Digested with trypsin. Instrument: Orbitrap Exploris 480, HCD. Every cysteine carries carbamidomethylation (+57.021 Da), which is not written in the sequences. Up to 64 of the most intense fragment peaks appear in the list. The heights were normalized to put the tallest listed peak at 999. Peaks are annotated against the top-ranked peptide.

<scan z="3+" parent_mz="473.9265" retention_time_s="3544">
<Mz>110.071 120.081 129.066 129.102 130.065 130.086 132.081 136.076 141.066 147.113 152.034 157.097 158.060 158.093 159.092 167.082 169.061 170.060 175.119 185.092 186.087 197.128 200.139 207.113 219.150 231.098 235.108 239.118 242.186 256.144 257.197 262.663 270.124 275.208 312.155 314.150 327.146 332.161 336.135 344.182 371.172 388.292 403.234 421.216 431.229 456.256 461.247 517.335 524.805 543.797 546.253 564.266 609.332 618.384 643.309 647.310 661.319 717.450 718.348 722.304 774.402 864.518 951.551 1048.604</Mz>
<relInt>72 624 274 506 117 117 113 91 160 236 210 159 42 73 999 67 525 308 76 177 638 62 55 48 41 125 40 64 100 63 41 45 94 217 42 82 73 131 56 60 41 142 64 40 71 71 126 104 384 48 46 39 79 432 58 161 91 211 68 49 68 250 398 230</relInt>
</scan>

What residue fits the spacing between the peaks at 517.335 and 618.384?
Peak-to-peak difference 101.049; matches threonine (T), residue mass 101.048.

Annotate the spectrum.
147.11,y1 +K
275.21,y2 +K
388.29,y3 +I
517.34,y4 +E
618.38,y5 +T
717.45,y6 +V
864.52,y7 +F
951.55,y8 +S
1048.60,y9 +P
524.81,y9++
186.09,b2 +GQ
129.10,y1-H2O
130.09,y1-NH3
257.20,y2-H2O
609.33,y10-NH3++
169.06,b2-NH3
158.09,a2
157.10,int(PS-CO)
167.08,int(PS-H2O)
185.09,int(PS)
207.11,int(SF-CO)
231.10,int(TE)
235.11,int(SF)
242.19,int(IK)
314.15,int(PSF-H2O)
332.16,int(PSF)
344.18,int(TEI)
371.17,int(WPS)
431.23,int(PSFV)
661.32,int(PSFVTE)
120.08,imm F
159.09,imm W

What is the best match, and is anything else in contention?
GQWPSFVTEIKK [99%]

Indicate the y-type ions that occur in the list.
y1, y2, y3, y4, y5, y6, y7, y8 and y9.

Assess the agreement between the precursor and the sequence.
The theoretical m/z is 473.9259, which gives an error of +1.3 ppm.

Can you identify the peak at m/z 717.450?
m/z: 717.450 | Ion: y6 | Description: the last 6 residues (VTEIKK), charge 1+